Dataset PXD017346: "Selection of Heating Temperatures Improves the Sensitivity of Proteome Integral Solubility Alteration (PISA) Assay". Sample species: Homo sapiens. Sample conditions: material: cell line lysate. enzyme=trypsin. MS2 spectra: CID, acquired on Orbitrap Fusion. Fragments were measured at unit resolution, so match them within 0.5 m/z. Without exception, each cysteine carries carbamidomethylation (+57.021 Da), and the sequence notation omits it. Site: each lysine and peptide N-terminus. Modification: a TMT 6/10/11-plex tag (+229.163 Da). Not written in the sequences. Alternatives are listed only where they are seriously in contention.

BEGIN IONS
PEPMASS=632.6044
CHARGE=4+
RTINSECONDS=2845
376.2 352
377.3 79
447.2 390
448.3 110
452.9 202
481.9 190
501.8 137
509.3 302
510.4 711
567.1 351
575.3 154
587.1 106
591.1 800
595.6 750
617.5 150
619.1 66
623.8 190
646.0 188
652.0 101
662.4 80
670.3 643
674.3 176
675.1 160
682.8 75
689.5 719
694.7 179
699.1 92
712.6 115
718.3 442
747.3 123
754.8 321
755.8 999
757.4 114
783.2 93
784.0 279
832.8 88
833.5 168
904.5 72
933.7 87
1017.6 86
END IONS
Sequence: GQTALGFLYASGLGVNSSQAK - 0.99
Modified residues: only the fixed ones; Elemental formula: C107[13C]8H185N27[15N]2O34; Theoretical neutral mass: 2526.3848 Da; Share of listed intensity explained: 63%; From protein: Protein sel-1 homolog 1 (SEL1L, Q9UBV2); Residues: 257-277; Species: Homo sapiens
Assignments: 376.2 -> y1, 377.3 -> y1 iso1, 447.2 -> y2, 448.3 -> y2 iso1, 452.9 -> b7++, 481.9 -> y7++, 510.4 -> y8++, 575.3 -> y3, 587.1 -> b4, 595.6 -> y10++, 617.5 -> b10-H2O++, 662.4 -> y4, 670.3 -> b11++, 674.3 -> y12++, 689.5 -> b12-H2O++, 754.8 -> b13++, 755.8 -> y13++, 757.4 -> b6, 832.8 -> b15++, 904.5 -> b7, 933.7 -> b17++, 1017.6 -> b8